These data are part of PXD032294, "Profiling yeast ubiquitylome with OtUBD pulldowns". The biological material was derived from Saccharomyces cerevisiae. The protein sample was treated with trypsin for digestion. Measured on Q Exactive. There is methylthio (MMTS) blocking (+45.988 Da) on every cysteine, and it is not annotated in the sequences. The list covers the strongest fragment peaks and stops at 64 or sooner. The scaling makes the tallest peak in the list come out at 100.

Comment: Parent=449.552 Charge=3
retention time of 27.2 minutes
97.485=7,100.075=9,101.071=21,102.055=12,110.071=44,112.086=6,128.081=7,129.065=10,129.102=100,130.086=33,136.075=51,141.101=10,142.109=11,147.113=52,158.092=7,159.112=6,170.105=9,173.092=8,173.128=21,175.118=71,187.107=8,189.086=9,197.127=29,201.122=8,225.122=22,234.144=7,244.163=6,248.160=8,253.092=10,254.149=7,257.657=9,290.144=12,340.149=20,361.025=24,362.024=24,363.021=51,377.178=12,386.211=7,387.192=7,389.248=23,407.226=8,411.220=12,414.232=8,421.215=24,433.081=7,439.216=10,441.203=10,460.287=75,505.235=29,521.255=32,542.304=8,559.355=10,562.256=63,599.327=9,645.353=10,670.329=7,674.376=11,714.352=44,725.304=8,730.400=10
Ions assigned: 175.118: y1 +R; 290.144: y2 +D; 377.178: y3 +S; 505.235: y5 +GA; 562.256: y6 +G; 542.304: b6; 599.327: b7 +G; 714.352: b8 +D; 158.092: y1-NH3; 112.086: imm R-NH3
First choice: ARGGSLGDAGGASDR
Match confidence: firm, 99%
Formula: C51H87N21O22
Monoisotopic mass: 1345.6335 Da
Explained intensity: 22%
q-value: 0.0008
Protein's organism: Saccharomyces cerevisiae